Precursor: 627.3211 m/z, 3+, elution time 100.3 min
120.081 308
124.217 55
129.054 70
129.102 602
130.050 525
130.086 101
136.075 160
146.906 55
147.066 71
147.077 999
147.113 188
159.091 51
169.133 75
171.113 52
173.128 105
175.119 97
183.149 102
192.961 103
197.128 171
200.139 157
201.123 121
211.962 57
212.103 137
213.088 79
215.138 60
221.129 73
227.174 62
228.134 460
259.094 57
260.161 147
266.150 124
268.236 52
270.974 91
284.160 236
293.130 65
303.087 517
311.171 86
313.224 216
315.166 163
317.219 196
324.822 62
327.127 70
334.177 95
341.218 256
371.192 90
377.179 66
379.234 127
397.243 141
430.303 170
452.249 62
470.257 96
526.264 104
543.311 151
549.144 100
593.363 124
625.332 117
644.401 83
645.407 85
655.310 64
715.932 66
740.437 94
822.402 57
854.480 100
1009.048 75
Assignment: AKDPNVEGTNNFYIGLK
Probability correct: 0.99
Other possibilities: none
Mods: none | Formula: C84H130N22O27 | Calculated monoisotopic mass: 1878.9476 Da | Precursor error: -3.2 ppm | Cleavages seen: 10 of 16 | Source protein: Exo-beta-1,3-glucanase, putative (AFUA_3G07520, Q4WWY2) | Observed mass: 1878.941 Da | Cleavage: one end was not made by the enzyme | Order not shown by the fragments: A1-K2, P4-N5, E7-N10, G15-L16
Assignments: {"120.081": "immonium F", "129.102": "y1-18", "130.086": "y1-17", "136.075": "immonium Y", "147.113": "y1", "200.139": "b2", "311.171": "int PNV", "315.166": "b3", "317.219": "y3", "334.177": "int YIG", "430.303": "y4", "526.264": "b5", "593.363": "y5", "625.332": "b6", "740.437": "y6", "854.480": "y7"}

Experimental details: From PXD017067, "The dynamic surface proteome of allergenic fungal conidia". Sample conditions: strain: CEA10; material: resting conidia. Cleavage enzyme: trypsin. The spectra were recorded on Q Exactive.